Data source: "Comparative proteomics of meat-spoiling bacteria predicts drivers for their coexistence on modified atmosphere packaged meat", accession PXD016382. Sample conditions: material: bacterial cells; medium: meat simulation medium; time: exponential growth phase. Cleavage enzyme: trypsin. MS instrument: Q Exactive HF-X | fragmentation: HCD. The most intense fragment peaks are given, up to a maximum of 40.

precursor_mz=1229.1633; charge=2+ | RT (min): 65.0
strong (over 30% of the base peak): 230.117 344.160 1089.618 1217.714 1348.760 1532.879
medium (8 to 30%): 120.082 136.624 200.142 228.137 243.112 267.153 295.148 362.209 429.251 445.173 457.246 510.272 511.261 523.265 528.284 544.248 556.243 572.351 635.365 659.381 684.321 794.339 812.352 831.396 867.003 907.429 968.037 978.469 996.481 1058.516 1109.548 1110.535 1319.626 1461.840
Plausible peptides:
- FFIDSDSIALMKPTAALLNFSR (very likely)
PTMs: none; Elemental formula: C113H177N27O32S; Monoisotopic mass: 2456.2774 Da; Precursor error: +14.1 ppm; Cleavages seen: 10 of 21; Observed mass: 2456.312 Da; Order not shown by the fragments: I3-D4, S5-D6, P13-L18, N19-R22
Peak identities: 1089.618 y10 | 1217.714 y11 | 1348.760 y12 | 1461.840 y13 | 1532.879 y14 | 867.003 y16(2+) | 295.148 b2 | 523.265 b4 | 812.352 b7 | 996.481 b9 | 968.037 b18(2+) | 794.339 b7-H2O | 907.429 b8-H2O | 978.469 b9-H2O | 267.153 a2 | 200.142 int LN-CO | 228.137 int LN | 120.082 F immonium